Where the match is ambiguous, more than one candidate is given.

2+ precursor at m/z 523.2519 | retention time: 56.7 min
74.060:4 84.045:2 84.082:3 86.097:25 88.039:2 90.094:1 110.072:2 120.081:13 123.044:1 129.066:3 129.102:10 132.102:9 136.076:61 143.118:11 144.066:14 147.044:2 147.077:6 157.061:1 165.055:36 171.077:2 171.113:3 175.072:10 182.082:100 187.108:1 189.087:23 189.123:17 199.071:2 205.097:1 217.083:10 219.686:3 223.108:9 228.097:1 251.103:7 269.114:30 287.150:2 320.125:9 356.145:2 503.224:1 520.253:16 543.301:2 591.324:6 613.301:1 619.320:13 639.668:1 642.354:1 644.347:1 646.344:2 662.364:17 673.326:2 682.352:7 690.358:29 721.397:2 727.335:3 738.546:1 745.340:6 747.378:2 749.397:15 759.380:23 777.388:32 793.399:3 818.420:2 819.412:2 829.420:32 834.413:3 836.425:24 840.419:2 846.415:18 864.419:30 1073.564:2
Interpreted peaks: 182.08 is y1 +Y, 269.11 is y2 +S, 356.15 is y3 +S, 682.35 is y6 +RVA, 829.42 is y7 +F, 217.08 is b2 +DT, 520.25 is b4 +FR, 619.32 is b5 +V, 690.36 is b6 +A, 777.39 is b7 +S, 864.42 is b8 +S, 251.10 is y2-H2O, 199.07 is b2-H2O, 503.22 is b4-NH3, 673.33 is b6-NH3, 759.38 is b7-H2O, 846.42 is b8-H2O, 88.04 is a1, 189.09 is a2, 591.32 is a5, 662.36 is a6, 749.40 is a7, 836.43 is a8, 143.12 is int. VA-CO, 147.08 is int. SS-CO, 157.06 is int. SS-H2O, 171.11 is int. VA, 175.07 is int. SS, 74.06 is immonium T, 120.08 is immonium F, 136.08 is immonium Y
Peptide matches:
- DTFRVASSY [almost certain]
Theoretical neutral mass: 1044.4876 Da
Precursor mass error: +1.6 ppm
Matched intensity: 74%
Bond coverage: 7 of 8
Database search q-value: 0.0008
From protein: BCLAF1 and THRAP3 family member 3 (BCLAF3, A2AJT9)
Position in protein: 422-430
Organism: Homo sapiens
Measured neutral mass: 1044.489 Da

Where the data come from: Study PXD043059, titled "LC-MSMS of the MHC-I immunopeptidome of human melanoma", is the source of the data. The origin of the sample is Homo sapiens. Sample conditions: extract: MHC class I immunoprecipitated peptides. The analysis was done without digesting the sample with a protease. Run on orbitrap.